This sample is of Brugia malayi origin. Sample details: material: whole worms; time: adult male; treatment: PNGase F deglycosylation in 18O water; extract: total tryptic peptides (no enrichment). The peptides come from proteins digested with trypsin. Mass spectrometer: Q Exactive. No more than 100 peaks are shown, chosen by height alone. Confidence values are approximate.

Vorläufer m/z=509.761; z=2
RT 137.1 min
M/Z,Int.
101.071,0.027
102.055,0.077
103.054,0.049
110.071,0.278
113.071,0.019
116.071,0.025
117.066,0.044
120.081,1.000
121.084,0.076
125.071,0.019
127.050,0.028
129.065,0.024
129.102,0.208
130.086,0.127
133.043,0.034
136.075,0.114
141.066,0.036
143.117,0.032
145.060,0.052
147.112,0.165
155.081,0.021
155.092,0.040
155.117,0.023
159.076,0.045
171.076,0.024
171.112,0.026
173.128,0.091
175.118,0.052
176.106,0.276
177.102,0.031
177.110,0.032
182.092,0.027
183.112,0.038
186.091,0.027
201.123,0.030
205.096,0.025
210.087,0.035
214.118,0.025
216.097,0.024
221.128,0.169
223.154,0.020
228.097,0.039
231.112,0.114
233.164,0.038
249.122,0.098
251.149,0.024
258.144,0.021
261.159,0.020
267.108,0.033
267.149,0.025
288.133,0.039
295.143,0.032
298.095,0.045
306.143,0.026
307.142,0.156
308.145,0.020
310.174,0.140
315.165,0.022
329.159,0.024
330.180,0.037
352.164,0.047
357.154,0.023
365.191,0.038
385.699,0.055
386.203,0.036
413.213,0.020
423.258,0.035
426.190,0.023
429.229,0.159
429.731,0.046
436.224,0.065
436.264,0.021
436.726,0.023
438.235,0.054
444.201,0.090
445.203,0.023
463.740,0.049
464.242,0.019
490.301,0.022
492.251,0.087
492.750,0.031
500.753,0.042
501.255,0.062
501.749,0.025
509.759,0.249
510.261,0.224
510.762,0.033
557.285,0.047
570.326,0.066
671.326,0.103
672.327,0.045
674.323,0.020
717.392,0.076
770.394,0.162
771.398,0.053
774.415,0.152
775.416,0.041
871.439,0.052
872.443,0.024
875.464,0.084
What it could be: {"FTVNLHC[+57.0215]K": "very strong"}
Chemical formula: C45H71N13O12S | Theoretical neutral mass: 1017.5066 Da | Matched intensity: 60% | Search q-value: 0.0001 | From protein: Galectin (bma-lec-1, A0A0K0JMF7) | Location: 38-45 | Species: Brugia malayi | Observed mass: 1017.507 Da
Annotated peaks:
mz,ion
147.112,y1+
307.142,y2+
444.201,y3+
557.285,y4+
671.326,y5+
770.394,y6+
385.699,y6++
871.439,y7+
436.224,y7++
249.122,b2+
129.102,y1-H2O+
130.086,y1-NH3+
426.190,y3-H2O+
231.112,b2-H2O+
330.180,b3-H2O+
221.128,a2+
500.753,prec-H2O++
509.759,prec++
173.128,int(TV-CO)
183.112,int(TV-H2O)
201.123,int(TV)
214.118,int(VN)
223.154,int(LH-CO)
251.149,int(LH)
298.095,int(HC[+57.0215])
315.165,int(TVN)
365.191,int(NLH)
110.071,imm. H
120.081,imm. F
133.043,imm. C(cam)
121.084,imm. F 13C
308.145,y2+ 13C
386.203,y6++ 13C
436.726,y7++ 13C
445.203,y3+ 13C
510.261,prec++ 13C
510.762,prec++ 13C2
672.327,y5+ 13C
771.398,y6+ 13C
872.443,y7+ 13C